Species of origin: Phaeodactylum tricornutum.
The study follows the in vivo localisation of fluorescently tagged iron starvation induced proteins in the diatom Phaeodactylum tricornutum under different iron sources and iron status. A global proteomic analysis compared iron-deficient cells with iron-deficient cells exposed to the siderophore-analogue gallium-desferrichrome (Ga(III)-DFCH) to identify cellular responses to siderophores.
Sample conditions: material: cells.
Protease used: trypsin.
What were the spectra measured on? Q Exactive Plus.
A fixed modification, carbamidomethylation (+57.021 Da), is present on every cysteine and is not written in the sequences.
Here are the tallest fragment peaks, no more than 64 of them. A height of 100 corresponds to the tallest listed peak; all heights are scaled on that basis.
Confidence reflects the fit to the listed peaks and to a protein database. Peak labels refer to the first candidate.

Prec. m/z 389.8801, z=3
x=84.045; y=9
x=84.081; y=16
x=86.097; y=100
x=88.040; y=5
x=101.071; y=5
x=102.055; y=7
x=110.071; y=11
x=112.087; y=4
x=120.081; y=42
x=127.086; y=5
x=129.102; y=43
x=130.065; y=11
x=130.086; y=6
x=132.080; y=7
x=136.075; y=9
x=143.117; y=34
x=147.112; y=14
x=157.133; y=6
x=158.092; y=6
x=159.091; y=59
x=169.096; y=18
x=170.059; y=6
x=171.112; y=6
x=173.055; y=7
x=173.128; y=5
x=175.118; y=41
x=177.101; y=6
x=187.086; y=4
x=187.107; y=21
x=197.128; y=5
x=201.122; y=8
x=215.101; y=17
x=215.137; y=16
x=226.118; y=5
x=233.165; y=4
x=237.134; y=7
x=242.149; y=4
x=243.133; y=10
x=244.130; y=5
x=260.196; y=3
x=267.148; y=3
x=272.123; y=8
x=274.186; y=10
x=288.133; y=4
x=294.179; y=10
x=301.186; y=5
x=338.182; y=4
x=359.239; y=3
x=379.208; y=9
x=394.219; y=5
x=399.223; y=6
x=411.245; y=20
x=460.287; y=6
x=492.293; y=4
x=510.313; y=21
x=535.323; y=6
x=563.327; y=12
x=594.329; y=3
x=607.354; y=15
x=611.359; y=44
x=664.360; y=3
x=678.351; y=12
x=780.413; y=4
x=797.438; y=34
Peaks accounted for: immonium D 88.040, immonium H 110.071, immonium R-NH3 112.087, y1-NH3 158.092, immonium W 159.091, y1 175.118, a2 187.107, b2 215.101, a3 244.130, b3 272.123, y2 274.186, int TVH 338.182, y3-NH3 394.219, y6++ 399.223, y3 411.245, y4 510.313, y5-NH3 594.329, y5 611.359, y6-NH3 780.413, y6 797.438
Proposed peptide: VDGVWTVHVR, secure, 99%
Calculated monoisotopic mass: 1166.6196 Da
Bonds covered: 8 of 9
From protein: Peptidase M14 domain-containing protein (PHATRDRAFT_49091, B7G9G6)
Protein positions: 30-39